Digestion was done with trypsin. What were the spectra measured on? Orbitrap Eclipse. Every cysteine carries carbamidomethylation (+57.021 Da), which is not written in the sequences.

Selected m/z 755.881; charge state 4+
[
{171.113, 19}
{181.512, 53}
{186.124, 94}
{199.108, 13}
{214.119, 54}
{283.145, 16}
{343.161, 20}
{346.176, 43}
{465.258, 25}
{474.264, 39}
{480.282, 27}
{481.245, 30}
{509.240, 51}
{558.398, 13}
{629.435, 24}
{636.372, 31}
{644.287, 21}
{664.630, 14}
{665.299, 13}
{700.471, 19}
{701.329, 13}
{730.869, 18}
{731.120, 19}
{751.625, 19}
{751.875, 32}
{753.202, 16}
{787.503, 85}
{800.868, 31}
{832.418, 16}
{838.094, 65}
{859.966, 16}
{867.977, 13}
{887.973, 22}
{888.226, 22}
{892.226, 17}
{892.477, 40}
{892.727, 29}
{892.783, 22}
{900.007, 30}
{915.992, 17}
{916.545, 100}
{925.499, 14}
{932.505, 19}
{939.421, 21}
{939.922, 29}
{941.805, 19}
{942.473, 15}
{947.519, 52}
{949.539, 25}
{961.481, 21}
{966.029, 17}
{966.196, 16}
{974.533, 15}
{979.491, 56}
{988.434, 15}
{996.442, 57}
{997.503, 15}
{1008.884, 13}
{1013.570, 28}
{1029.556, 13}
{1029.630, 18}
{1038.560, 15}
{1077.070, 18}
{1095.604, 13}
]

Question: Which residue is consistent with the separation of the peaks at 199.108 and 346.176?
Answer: The distance between the peaks is 147.068, which fits the residue mass of phenylalanine (F), 147.068.

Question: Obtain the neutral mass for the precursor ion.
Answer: With 1.00728 as the proton mass, (m/z − 1.00728) × 4 = 3019.495 Da.

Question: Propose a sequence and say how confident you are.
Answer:
  TPFYPMMPGHQLAEYNNLESAAAVIKK: 99%

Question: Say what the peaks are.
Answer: 171.113: a2 | 199.108: b2 | 214.119: AAA internal | 346.176: b3 | 474.264: y13(3+) | 481.245: a4 | 509.240: b4 | 558.398: y5 | 629.435: y6 | 644.287: b11(2+) | 700.471: y7 | 751.625: prec-NH3(4+) | 751.875: prec-NH3(4+) iso1 | 787.503: y8 | 800.868: b14(2+) | 838.094: y23(3+) | 916.545: y9 | 939.421: b16(2+) | 939.922: b16(2+) iso1 | 996.442: b17(2+) | 1029.630: y10 | 1077.070: y20(2+)

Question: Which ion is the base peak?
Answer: The peak at m/z 916.545 belongs to y9, i.e. the last 9 residues (ESAAAVIKK), charge 1+.